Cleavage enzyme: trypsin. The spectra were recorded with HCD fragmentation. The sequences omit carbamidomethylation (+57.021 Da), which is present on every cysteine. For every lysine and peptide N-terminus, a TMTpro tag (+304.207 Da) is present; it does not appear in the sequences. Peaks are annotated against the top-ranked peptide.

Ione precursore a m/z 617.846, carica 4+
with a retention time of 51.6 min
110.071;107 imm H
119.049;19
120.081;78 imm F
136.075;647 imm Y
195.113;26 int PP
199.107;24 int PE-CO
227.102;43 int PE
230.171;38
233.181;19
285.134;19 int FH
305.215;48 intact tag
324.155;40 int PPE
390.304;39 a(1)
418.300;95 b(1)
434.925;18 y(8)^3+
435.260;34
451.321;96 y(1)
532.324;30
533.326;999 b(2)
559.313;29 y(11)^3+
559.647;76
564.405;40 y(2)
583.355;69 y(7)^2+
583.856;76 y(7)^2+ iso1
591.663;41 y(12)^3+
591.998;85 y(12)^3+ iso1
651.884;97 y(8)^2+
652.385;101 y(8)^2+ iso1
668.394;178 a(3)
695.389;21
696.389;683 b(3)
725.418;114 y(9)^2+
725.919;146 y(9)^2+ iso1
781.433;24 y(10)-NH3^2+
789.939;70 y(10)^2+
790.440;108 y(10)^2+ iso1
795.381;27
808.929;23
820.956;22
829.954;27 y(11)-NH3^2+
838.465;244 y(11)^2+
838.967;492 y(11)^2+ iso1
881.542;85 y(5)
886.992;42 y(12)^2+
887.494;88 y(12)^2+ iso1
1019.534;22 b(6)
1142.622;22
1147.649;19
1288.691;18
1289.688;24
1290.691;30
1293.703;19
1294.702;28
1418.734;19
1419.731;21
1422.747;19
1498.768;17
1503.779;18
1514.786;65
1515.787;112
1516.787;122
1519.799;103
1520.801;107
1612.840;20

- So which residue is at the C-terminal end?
  Lysine, K.

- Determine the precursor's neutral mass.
  2467.355 Da, where the mass equals 4 times (m/z − 1.00728).

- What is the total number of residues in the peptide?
  The peptide is 15 residues long.

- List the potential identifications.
  IDYPPEFHQRPGYLK (0.99)

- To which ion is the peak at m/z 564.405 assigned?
  It is y(2) at m/z 564.405: the last 2 residues (LK), charge 1+.

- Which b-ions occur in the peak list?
  b1, b2, b3 and b6.

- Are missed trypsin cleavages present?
  No, none.

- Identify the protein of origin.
  YTH domain-containing protein 1 (YTHDC1, Q96MU7), residues 551 to 565.